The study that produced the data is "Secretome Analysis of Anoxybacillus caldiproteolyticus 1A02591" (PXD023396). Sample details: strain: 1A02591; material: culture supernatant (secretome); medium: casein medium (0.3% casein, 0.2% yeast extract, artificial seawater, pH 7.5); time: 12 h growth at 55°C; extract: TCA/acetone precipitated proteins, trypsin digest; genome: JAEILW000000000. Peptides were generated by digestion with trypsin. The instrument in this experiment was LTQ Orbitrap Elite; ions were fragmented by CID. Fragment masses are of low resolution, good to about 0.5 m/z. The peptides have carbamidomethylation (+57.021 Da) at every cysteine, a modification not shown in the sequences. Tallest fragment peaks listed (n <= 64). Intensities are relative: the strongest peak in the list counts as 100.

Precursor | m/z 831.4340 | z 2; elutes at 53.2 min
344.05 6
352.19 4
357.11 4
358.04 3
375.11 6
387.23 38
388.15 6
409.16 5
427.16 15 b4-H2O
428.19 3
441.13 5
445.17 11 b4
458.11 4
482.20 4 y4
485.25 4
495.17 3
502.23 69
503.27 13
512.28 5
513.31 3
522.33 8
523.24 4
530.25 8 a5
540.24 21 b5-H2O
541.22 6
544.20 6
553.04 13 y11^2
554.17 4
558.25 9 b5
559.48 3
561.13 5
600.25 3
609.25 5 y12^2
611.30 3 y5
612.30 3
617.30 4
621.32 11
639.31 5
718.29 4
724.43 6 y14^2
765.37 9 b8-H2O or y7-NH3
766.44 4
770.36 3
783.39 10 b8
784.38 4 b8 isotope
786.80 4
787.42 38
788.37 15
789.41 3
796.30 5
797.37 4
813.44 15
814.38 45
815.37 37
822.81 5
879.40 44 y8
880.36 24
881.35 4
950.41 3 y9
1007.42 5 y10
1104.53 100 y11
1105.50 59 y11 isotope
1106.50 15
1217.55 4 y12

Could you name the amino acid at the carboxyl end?
R, arginine.

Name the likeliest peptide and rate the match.
TLTELPGAPGNEHAVR [99%]

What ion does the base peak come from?
m/z 1104.53 is due to y11, that is, the last 11 residues (PGAPGNEHAVR), charge 1+.

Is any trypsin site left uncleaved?
None were missed.

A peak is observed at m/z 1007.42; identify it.
m/z 1007.42 is assigned as y10, that is, the last 10 residues (GAPGNEHAVR), charge 1+.